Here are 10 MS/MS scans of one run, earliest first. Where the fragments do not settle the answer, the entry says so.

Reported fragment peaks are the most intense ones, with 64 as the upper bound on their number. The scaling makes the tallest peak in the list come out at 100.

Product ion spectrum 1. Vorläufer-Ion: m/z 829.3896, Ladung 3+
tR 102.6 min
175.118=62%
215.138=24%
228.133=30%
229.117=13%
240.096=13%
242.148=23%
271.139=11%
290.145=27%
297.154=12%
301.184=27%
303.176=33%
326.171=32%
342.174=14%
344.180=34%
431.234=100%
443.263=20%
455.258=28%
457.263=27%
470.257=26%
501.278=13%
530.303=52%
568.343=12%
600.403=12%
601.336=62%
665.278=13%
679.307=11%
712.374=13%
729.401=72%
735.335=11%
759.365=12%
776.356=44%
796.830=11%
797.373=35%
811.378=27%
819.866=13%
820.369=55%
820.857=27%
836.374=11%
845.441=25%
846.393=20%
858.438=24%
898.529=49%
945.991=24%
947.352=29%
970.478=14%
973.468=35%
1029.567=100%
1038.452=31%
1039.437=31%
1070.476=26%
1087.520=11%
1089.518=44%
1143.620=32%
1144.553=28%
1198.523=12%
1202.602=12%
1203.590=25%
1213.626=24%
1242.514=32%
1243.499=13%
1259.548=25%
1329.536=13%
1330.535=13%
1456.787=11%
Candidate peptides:
#1 LTELQQEQQQDGNDEQAVQQR isolated at M+1 - high
Mods: none
Molecular formula: C99H161N33O42
Monoisotopic mass: 2484.1477 Da
Measured neutral mass: 2485.147 Da (M+1 peak)
Order taken from the database: L1-T2, Q5-Q8, D11-N13
Fragment assignments: 175.12 is y1, 215.14 is b2, 228.13 is internal-VQ, 242.15 is internal-LQ, 303.18 is y2, 326.17 is b3-H2O, 344.18 is b3, 431.23 is y3, 457.26 is b4, 530.30 is y4, 601.34 is y5, 712.37 is y6-NH3, 729.40 is y6, 858.44 is y7, 970.48 is b8, 973.47 is y8, 1070.48 is y9-NH3, 1259.55 is y11

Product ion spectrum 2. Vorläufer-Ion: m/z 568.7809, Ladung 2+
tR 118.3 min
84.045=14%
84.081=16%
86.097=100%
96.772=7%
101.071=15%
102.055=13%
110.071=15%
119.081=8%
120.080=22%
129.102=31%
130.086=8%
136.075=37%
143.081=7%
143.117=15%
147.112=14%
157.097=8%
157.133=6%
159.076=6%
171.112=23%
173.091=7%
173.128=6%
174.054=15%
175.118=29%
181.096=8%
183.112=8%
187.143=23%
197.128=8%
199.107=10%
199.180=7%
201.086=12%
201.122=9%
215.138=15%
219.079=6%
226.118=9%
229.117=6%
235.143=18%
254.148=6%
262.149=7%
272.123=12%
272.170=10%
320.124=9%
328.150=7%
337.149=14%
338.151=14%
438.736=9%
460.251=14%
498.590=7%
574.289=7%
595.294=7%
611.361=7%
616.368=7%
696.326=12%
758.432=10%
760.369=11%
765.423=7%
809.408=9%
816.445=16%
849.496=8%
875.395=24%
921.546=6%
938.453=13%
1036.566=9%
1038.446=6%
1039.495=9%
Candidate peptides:
#1 PTEITAFSDR - fairly high
Mods: none
Molecular formula: C49H77N13O18
Monoisotopic mass: 1135.5510 Da
Measured neutral mass: 1135.547 Da
Order taken from the database: T5-D9
Fragment assignments: 84.05 is E-H2O immonium, 86.10 is L/I immonium, 102.06 is E immonium, 120.08 is F immonium, 171.11 is a2, 175.12 is y1, 181.10 is b2-H2O, 199.11 is b2, 328.15 is b3, 696.33 is y6, 809.41 is y7, 938.45 is y8, 1039.50 is y9

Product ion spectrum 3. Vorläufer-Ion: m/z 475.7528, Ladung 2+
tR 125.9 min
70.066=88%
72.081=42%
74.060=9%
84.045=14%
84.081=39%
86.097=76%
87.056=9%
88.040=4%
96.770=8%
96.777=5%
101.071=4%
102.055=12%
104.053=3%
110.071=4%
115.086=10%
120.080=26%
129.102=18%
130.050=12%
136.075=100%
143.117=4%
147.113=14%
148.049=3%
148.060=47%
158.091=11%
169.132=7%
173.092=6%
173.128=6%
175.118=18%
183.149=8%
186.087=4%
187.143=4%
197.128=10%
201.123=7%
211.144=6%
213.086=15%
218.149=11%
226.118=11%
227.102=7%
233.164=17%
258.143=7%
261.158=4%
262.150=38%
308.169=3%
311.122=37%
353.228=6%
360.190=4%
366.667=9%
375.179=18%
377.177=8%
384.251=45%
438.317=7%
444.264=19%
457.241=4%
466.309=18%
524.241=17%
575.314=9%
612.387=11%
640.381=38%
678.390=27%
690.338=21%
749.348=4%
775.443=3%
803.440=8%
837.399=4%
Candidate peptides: no peptide assigned
Measured neutral mass: 949.491 Da

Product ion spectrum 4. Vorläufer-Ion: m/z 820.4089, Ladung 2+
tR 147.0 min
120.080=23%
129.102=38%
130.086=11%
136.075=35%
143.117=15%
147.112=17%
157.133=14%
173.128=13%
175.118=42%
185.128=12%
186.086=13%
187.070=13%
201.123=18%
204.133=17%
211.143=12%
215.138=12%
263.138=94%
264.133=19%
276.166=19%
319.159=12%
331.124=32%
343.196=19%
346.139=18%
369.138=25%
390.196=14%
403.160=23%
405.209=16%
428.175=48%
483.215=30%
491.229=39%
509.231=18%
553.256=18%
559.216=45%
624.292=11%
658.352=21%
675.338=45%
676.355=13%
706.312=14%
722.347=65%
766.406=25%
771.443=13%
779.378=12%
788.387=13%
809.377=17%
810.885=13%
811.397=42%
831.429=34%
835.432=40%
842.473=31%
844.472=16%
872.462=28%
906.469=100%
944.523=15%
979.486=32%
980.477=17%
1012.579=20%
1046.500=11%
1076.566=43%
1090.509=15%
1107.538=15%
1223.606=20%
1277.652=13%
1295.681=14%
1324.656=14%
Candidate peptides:
#1 QYAGLQGLNAAYAD[+57.0215]K - medium
Measured neutral mass: 1638.803 Da
Fragment assignments: 129.10 is y1-H2O, 130.09 is y1-NH3, 136.08 is Y immonium, 147.11 is y1, 264.13 is a2, 319.16 is y2, 346.14 is b3-NH3, 390.20 is y3, 403.16 is b4-NH3, 405.21 is internal-YAGL, 553.26 is y4, 624.29 is y5, 809.38 is y7, 811.40 is parent-H2O++, 831.43 is b8, 979.49 is y9, 1090.51 is y10-NH3, 1107.54 is y10, 1277.65 is y12

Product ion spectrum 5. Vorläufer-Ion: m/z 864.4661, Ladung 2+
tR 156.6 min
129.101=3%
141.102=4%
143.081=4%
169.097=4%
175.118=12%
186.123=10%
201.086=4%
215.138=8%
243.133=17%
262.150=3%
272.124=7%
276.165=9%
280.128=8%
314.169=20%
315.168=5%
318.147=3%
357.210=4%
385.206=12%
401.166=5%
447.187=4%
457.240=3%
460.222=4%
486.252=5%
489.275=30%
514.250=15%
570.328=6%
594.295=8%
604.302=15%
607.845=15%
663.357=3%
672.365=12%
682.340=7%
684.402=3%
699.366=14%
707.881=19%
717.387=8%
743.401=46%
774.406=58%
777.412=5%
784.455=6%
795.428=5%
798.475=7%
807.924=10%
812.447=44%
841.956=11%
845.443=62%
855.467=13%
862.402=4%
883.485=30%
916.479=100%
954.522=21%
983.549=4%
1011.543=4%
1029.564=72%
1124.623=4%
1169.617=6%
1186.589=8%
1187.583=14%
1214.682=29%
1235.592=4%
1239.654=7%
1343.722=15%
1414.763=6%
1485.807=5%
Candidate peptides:
#1 LEAAEK[+57.0215]LAAGLDNVTR - fairly high
Mods: carbamidomethylation on K6
Molecular formula: C73H126N22O26
Monoisotopic mass: 1726.9214 Da
Measured neutral mass: 1726.918 Da
Order taken from the database: N13-V14
Fragment assignments: 143.08 is internal-AA, 175.12 is y1, 201.09 is internal-EA, 215.14 is a2, 243.13 is b2, 272.12 is internal-EAA, 276.17 is y2, 314.17 is b3, 357.21 is a4, 385.21 is b4, 401.17 is internal-EAAE, 457.24 is internal-AAEK[+57.0215], 486.25 is a5, 489.28 is y4, 514.25 is b5, 604.30 is y5, 607.85 is y11++, 663.36 is y12-H2O++, 672.37 is y12++, 682.34 is b6-NH3, 699.37 is b6, 707.88 is y13++, 717.39 is y6, 743.40 is y14++, 774.41 is y7, 777.41 is b15++, 784.46 is a7, 795.43 is b7-NH3, 807.92 is y15++, 812.45 is b7, 845.44 is y8, 855.47 is parent-H2O++, 883.49 is b8, 916.48 is y9, 954.52 is b9, 983.55 is a10, 1011.54 is b10, 1029.56 is y10, 1124.62 is b11, 1214.68 is y11, 1239.65 is b12, 1343.72 is y12, 1414.76 is y13, 1485.81 is y14

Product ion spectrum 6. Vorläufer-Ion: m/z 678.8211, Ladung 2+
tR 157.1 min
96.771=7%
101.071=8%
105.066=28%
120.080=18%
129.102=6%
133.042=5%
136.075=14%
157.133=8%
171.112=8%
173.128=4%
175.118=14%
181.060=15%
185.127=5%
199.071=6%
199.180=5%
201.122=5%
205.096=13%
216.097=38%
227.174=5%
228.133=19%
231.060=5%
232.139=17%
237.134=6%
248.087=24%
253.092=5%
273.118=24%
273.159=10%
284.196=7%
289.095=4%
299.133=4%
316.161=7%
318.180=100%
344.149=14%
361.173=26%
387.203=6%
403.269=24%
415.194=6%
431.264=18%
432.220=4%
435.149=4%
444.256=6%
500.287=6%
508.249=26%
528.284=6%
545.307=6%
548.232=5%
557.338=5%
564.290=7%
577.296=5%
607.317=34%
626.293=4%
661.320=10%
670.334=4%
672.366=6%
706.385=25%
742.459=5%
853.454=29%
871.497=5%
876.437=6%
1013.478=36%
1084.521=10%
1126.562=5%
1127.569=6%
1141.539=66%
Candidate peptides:
#1 SQGAC[+57.0215]FVVFEGR - high
Mods: carbamidomethylation on C5
Molecular formula: C59H89N17O18S
Monoisotopic mass: 1355.6292 Da
Measured neutral mass: 1355.628 Da
Order taken from the database: S1-Q2, F9-E10
Fragment assignments: 101.07 is Q immonium, 120.08 is F immonium, 133.04 is C(cam) immonium, 175.12 is y1, 199.07 is b2-NH3, 216.10 is b2, 232.14 is y2, 273.12 is b3, 289.10 is internal-GAC[+57.0215], 508.25 is y4, 607.32 is y5, 626.29 is y11-H2O++, 706.39 is y6, 853.45 is y7, 1013.48 is y8, 1084.52 is y9, 1141.54 is y10

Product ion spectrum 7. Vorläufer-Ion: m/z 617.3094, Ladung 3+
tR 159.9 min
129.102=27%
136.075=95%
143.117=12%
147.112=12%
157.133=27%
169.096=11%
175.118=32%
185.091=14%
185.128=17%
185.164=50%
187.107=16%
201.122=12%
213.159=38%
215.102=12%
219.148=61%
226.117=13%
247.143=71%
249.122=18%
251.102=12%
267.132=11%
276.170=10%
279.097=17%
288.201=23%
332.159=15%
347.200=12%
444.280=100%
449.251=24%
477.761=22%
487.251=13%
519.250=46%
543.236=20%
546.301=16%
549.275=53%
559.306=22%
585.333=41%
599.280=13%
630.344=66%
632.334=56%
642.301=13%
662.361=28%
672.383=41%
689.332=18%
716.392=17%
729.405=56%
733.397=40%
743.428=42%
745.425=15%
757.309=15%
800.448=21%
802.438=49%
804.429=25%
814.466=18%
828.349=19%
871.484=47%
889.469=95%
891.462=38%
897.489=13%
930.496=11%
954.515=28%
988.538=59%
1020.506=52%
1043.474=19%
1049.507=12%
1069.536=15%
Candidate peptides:
#1 VN[+0.9840]AEQVSSYGALADPSLK - high
Mods: deamidation on N2
Molecular formula: C80H128N20O30
Monoisotopic mass: 1848.9105 Da
Measured neutral mass: 1848.906 Da
Order taken from the database: V1-N2, A3-Q5, S7-Y9, P15-L17
Fragment assignments: 129.10 is y1-H2O, 136.08 is Y immonium, 147.11 is y1, 187.11 is a2, 215.10 is b2, 444.28 is y4, 543.24 is b5, 559.31 is y5, 630.34 is y6, 642.30 is b6, 743.43 is y7, 814.47 is y8, 871.48 is y9

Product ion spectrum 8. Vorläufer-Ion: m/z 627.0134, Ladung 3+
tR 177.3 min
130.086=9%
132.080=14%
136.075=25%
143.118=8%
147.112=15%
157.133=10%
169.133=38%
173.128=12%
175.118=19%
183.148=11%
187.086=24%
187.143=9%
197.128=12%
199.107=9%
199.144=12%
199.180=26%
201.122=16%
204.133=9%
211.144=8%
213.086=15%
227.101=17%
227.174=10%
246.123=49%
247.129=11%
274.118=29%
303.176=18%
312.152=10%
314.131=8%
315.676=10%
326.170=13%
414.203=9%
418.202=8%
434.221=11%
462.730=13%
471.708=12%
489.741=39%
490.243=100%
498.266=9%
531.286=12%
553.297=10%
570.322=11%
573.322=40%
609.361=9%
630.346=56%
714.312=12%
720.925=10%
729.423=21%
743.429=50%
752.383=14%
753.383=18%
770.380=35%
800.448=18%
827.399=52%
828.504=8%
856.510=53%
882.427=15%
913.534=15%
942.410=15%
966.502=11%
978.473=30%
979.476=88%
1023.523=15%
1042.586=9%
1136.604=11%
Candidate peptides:
#1 ILDH[+57.0215]YQPVLGLPDTLK - very low
#2 ILD[+57.0215]HYQPVLGLPDTLK - very low
The fragments leave the site open.
Measured neutral mass: 1878.018 Da
Fragment assignments for the first candidate: 130.09 is y1-NH3, 136.08 is Y immonium, 147.11 is y1, 199.18 is a2, 227.17 is b2, 314.13 is internal-PDT, 326.17 is internal-LPD, 414.20 is b6++, 462.73 is b7++, 573.32 is y5, 743.43 is y7, 827.40 is b6, 856.51 is y8, 1023.52 is b8, 1136.60 is b9

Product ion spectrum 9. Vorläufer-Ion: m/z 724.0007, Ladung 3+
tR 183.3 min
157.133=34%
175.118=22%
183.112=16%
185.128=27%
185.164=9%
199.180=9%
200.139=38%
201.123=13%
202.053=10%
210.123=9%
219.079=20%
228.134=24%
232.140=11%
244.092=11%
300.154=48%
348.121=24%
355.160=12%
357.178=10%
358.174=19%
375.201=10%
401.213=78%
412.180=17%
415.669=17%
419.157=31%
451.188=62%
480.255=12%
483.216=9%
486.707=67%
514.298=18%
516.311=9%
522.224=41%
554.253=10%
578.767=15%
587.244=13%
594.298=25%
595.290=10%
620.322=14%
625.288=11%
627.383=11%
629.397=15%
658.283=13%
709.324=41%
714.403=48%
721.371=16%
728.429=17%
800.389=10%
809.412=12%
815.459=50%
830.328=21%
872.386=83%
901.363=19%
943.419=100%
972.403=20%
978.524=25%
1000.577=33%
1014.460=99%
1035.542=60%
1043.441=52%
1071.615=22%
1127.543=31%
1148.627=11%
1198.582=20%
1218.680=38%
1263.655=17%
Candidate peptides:
#1 AM[+15.9949]EAPAAGDAAALAAYN[+0.9840]NTFGR - fairly high
#2 AM[+15.9949]EAPAAGDAAALAAYNN[+0.9840]TFGR - very low
The fragments leave the site open.
Mods: oxidation on M2 and deamidation on N17
Molecular formula: C92H140N26O33S
Monoisotopic mass: 2168.9797 Da
Measured neutral mass: 2168.980 Da
Order taken from the database: A1-M2, P5-A6, G8-D9, T19-F20
Fragment assignments for the first candidate: 175.12 is y1, 219.08 is b2, 232.14 is y2, 244.09 is internal-AGD, 348.12 is b3, 355.16 is b4-CH4SO, 412.18 is internal-PAAGD, 419.16 is b4, 480.26 is y4, 483.22 is internal-PAAGDA, 587.24 is b6, 594.30 is y5, 658.28 is b7, 709.32 is y6, 830.33 is b9, 872.39 is y7, 901.36 is b10, 943.42 is y8, 972.40 is b11, 1014.46 is y9, 1043.44 is b12, 1127.54 is y10, 1198.58 is y11

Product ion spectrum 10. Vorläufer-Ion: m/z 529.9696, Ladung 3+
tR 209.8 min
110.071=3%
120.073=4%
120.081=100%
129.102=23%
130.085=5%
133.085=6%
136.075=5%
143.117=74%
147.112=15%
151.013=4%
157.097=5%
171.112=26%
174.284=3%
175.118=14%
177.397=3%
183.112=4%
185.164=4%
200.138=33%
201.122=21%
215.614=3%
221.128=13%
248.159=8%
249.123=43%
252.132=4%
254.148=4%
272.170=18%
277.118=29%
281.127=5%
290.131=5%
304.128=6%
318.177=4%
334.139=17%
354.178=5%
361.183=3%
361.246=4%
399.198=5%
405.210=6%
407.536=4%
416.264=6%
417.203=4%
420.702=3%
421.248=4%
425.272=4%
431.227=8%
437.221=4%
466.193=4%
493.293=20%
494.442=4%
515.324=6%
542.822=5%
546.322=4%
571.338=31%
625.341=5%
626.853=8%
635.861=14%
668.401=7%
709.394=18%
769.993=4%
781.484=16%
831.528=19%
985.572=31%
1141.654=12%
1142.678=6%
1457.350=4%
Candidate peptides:
#1 AVFEGVGFIH[+57.0215]LLTK - medium
Measured neutral mass: 1586.887 Da
Fragment assignments: 110.07 is H immonium, 120.08 is F immonium, 129.10 is y1-H2O, 130.09 is y1-NH3, 143.12 is a2, 147.11 is y1, 157.10 is internal-GV, 171.11 is b2, 248.16 is y2, 249.12 is internal-FE-CO, 277.12 is internal-FE, 318.18 is b3, 334.14 is internal-FEG, 361.18 is internal-GVGF, 361.25 is y3, 493.29 is y8++, 542.82 is y9++, 571.34 is y10++, 626.85 is y11-H2O++, 635.86 is y11++, 668.40 is y5, 709.39 is y12++, 781.48 is y6, 985.57 is y8, 1141.65 is y10

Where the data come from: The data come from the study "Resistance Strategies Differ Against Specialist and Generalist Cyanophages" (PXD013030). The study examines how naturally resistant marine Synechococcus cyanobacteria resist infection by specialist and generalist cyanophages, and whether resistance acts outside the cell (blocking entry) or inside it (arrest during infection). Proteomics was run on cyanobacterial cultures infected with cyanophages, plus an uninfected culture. Protein cleavage by trypsin. The peptide ions were fragmented by HCD; the mass spectrometer was Q Exactive.